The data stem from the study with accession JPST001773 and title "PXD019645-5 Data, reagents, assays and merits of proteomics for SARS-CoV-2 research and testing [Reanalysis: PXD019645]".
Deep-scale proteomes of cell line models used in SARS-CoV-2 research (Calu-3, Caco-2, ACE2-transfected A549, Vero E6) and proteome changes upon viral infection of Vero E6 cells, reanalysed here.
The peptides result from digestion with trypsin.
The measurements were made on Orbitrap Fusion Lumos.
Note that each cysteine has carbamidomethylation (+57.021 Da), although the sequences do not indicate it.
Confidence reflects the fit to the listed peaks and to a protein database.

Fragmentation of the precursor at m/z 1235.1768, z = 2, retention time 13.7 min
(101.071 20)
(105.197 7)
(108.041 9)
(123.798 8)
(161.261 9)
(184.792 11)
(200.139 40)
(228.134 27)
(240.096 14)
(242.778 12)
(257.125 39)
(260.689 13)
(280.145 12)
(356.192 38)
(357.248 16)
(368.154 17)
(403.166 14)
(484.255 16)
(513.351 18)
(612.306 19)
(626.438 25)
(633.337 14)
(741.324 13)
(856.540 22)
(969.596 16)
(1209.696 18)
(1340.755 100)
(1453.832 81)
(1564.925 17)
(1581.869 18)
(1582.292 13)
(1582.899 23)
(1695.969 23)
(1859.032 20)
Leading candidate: NLQQQYLQINQEITELRPLK (secure)
Modified residues: none
Chemical formula: C109H181N31O34
Theoretical neutral mass: 2468.3387 Da
Precursor mass error: +0.1 ppm
Explained intensity: 67%
Bond coverage: 12 of 19
Precursor neutral mass: 2468.339 Da
Residues whose order the peaks leave open: N1-L2, Y6-L7, N10-E12, T14-E15, P18-K20
Explained peaks: 101.071 (imm. Q), 200.139 (a2), 228.134 (b2), 257.125 (int. QQ), 356.192 (b3), 357.248 (y3), 484.255 (b4), 513.351 (y4), 612.306 (b5), 626.438 (y5), 856.540 (y7), 969.596 (y8), 1209.696 (y10-NH3), 1340.755 (y11), 1453.832 (y12), 1581.869 (y13)